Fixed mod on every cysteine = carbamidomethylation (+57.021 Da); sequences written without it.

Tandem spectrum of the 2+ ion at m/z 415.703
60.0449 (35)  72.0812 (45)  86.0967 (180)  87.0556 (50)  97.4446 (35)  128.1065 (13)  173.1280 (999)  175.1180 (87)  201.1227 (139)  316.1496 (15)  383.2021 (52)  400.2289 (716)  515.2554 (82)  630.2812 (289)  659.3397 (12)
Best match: SLDDPQR, probability 0.98
Calculated mass: 829.3930 Da; Bonds covered: 4 of 6; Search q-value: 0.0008; Precursor neutral mass: 829.391 Da; Order not shown by the fragments: S1-L2, P5-Q6
Fragment annotation: 60.04 [a1] | 86.10 [imm L/I] | 173.13 [a2] | 175.12 [y1] | 201.12 [b2] | 316.15 [b3] | 383.20 [y3-NH3] | 400.23 [y3] | 515.26 [y4] | 630.28 [y5]

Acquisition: The enzyme used for digestion was trypsin. Run on Q Exactive Plus.